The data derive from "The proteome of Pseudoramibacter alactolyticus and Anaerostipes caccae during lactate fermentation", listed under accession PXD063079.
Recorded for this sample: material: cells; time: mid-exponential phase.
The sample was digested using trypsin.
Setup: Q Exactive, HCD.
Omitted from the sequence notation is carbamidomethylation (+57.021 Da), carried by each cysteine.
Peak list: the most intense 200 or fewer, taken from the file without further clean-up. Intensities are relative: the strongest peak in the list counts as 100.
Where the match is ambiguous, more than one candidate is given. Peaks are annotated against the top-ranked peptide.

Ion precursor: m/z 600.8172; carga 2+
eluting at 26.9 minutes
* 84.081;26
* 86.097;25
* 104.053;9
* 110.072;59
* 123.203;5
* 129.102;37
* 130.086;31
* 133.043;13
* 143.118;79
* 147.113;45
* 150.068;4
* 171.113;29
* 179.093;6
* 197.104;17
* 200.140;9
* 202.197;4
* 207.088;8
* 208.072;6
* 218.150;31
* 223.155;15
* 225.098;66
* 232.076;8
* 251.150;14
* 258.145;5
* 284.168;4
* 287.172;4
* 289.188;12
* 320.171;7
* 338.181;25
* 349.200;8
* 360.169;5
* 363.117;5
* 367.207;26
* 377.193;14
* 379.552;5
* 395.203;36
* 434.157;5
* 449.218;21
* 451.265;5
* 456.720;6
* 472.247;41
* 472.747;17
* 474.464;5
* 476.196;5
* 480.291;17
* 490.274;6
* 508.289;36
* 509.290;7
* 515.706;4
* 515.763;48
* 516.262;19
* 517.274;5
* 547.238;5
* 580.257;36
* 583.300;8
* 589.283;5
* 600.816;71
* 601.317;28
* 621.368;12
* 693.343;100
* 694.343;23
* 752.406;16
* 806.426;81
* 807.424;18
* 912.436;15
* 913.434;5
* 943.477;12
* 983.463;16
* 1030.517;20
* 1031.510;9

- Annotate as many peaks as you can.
  147.113 -> y1, 218.150 -> y2, 289.188 -> y3, 449.218 -> y4, 580.257 -> y5, 693.343 -> y6, 806.426 -> y7, 943.477 -> y8, 472.247 -> y8++, 1030.517 -> y9, 515.763 -> y9++, 171.113 -> b2, 258.145 -> b3, 395.203 -> b4, 508.289 -> b5, 621.368 -> b6, 752.406 -> b7, 912.436 -> b8, 456.720 -> b8++, 129.102 -> y1-H2O, 130.086 -> y1-NH3, 200.140 -> y2-H2O, 377.193 -> b4-H2O, 490.274 -> b5-H2O, 143.118 -> a2, 367.207 -> a4, 480.291 -> a5, 600.816 -> prec++, 197.104 -> internal SH-CO, 207.088 -> internal SH-H2O, 223.155 -> internal HI-CO, 225.098 -> internal SH, 232.076 -> internal CA, 251.150 -> internal HI, 320.171 -> internal ISH-H2O, 338.181 -> internal ISH, 363.117 -> internal MCA, 451.265 -> internal ISHI, 476.196 -> internal LMCA, 84.081 -> immonium K-NH3, 86.097 -> immonium L/I, 104.053 -> immonium M, 110.072 -> immonium H, 133.043 -> immonium C(cam), 472.747 -> y8++ isotope, 509.290 -> b5 isotope, 516.262 -> y9++ isotope, 601.317 -> prec++ isotope, 694.343 -> y6 isotope, 807.424 -> y7 isotope, 913.434 -> b8 isotope

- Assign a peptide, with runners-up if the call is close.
  GISHILMCAAK
Match probability: 0.99
Other contenders: none found